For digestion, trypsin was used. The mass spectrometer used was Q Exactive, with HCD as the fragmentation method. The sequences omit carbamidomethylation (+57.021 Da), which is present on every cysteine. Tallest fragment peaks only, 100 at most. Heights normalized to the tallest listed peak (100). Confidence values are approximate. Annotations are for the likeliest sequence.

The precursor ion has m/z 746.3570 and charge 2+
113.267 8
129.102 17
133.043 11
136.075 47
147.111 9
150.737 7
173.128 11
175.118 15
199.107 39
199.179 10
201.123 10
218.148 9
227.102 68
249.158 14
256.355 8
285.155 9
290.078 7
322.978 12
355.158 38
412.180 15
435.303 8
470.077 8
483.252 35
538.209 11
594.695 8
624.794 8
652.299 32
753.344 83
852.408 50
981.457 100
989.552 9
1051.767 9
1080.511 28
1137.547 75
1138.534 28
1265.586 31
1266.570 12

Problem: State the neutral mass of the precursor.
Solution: That works out to 1490.699 Da: (m/z − 1.00728) × 2.

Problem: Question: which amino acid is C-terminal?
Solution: Residue: arginine (R).

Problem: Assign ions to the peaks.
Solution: {"y8": 981.457, "y6": 753.344, "y10": 1137.547, "b2": 227.102, "y7": 852.408, "imm(Y)": 136.075, "a2": 199.107, "b3": 355.158, "y5": 652.299, "y11": 1265.586, "y9": 1080.511, "b4": 412.180, "y1": 175.118, "int(VT-28)": 173.128, "int(VT)": 201.123, "int(QGV)": 285.155, "y11-17^2+": 624.794}

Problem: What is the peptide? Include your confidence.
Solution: PEQGVEVTGQYER [99%]

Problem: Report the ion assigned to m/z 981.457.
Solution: m/z 981.457 represents y8, namely the last 8 residues (EVTGQYER), charge 1+.